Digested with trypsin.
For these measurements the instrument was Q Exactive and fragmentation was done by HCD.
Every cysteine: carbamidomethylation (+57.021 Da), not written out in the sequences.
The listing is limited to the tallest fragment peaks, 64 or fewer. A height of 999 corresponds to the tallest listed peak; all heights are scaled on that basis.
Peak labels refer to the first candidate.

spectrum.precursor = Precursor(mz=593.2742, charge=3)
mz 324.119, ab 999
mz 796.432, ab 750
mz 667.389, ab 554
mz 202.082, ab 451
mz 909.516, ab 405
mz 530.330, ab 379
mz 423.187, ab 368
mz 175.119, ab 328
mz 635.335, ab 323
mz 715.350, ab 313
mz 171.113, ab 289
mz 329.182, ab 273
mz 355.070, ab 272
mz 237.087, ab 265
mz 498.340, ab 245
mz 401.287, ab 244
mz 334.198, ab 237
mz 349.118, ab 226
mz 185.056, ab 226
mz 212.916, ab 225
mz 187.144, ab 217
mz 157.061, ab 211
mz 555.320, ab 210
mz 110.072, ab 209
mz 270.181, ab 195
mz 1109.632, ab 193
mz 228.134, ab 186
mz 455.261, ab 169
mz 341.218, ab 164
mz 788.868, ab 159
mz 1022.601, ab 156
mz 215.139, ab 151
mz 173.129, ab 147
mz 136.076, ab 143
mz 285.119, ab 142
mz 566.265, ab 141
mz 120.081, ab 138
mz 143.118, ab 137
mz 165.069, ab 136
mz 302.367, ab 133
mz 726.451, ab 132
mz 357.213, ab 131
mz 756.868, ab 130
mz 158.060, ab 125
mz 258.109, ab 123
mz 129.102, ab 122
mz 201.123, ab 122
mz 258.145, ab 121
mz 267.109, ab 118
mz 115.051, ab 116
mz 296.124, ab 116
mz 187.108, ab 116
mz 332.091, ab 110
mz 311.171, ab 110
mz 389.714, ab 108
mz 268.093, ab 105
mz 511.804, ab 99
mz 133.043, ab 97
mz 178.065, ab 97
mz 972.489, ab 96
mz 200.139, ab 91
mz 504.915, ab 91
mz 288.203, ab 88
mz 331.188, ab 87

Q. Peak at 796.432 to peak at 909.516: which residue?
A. With a residue mass of 113.084, leucine or isoleucine (L/I) matches the gap of 113.084.

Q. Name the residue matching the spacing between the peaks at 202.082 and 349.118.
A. Here the gap is 147.036, a match for methionine (M) with oxidation with its residue mass of 147.035.

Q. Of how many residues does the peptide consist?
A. It has 14 residues.

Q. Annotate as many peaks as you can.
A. 175.12 (y1) | 288.20 (y2) | 401.29 (y3) | 530.33 (y4) | 667.39 (y5) | 334.20 (y5++) | 796.43 (y6) | 909.52 (y7) | 455.26 (y7++) | 1022.60 (y8) | 511.80 (y8++) | 1109.63 (y9) | 555.32 (y9++) | 635.34 (y10++) | 715.35 (y11++) | 788.87 (y12++) | 202.08 (b2) | 349.12 (b3) | 389.71 (y6-H2O++) | 756.87 (y12-CH4SO++) | 185.06 (b2-NH3) | 285.12 (b3-CH4SO) | 332.09 (b3-NH3) | 173.13 (SL-CO internal) | 201.12 (SL internal) | 267.11 (EH internal) | 110.07 (imm(H)) | 133.04 (imm(C(cam)))

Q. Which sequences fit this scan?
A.
1. SNM(+15.99)CCSLIEHELIR (confident)